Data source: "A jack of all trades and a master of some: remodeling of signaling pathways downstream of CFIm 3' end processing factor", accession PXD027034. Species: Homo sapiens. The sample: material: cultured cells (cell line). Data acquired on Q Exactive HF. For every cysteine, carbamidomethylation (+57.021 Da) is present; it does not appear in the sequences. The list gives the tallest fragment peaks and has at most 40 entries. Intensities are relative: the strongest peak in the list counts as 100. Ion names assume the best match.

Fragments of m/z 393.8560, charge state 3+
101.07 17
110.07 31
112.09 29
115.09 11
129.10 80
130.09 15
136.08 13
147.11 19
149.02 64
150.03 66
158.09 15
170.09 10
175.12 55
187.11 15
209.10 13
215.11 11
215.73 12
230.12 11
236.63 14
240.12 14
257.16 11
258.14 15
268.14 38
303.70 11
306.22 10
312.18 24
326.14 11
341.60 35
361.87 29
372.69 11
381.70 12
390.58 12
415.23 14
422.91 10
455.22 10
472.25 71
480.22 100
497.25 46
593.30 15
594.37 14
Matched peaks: nothing assigned
Call: none found
Observed mass: 1178.546 Da